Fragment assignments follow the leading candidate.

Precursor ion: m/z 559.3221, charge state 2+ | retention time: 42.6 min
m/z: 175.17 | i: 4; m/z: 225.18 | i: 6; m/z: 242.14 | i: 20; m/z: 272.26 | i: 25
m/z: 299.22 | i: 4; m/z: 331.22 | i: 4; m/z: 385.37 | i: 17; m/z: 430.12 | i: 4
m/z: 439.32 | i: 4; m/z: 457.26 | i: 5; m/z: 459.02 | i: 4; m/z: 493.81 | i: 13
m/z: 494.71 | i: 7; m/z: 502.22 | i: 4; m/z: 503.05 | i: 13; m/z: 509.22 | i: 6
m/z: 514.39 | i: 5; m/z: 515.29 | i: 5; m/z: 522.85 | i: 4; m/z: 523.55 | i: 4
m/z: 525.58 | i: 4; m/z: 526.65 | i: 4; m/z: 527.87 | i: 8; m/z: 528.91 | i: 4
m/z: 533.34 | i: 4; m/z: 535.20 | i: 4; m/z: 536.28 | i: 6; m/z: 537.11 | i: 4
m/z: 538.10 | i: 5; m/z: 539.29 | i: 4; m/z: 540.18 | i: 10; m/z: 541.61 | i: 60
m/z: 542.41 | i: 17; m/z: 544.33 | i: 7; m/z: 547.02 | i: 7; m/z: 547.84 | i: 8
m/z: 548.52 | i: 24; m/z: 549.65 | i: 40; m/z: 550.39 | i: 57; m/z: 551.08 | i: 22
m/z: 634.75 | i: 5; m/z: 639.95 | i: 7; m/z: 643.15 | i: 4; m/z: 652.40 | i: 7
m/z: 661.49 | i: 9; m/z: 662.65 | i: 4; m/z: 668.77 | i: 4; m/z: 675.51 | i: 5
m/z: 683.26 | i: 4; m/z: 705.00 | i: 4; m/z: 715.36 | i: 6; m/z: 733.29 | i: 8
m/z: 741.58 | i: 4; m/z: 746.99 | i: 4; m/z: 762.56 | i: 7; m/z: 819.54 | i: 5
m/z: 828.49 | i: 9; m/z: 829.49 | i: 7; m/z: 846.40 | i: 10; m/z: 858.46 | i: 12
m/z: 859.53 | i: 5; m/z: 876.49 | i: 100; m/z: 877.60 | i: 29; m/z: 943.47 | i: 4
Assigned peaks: 175.17 (y1), 225.18 (b2-NH3), 242.14 (b2), 272.26 (y2), 299.22 (b3), 385.37 (y3), 439.32 (b5-H2O), 457.26 (b5), 493.81 (y9-H2O^2+), 503.05 (y9^2+), 548.52 (y4), 550.39 (p-H2O^2+), 661.49 (y5), 662.65 (y5 M+1), 715.36 (b7-H2O), 733.29 (b7), 762.56 (y6), 819.54 (y7), 828.49 (b8-H2O), 846.40 (b8), 858.46 (y8-H2O), 876.49 (y8), 877.60 (y8 M+1), 943.47 (b9)
Best candidate: IQGGTLYIPR
P(correct): 99%
Modifications: none; Formula: C51H84N14O14; Theoretical neutral mass: 1116.6291 Da; Precursor error: +0.5 ppm; Intensity explained: 55%; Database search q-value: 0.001; Neutral mass: 1116.630 Da; Order not shown by the fragments: none

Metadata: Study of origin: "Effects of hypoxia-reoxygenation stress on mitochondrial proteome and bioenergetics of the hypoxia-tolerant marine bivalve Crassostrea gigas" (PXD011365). The specimen is from Magallana gigas. Experimental condition: material: gill mitochondria. The proteins had been digested by trypsin. Fragment ions were generated by CID. Fragment masses are of low resolution, good to about 0.5 m/z.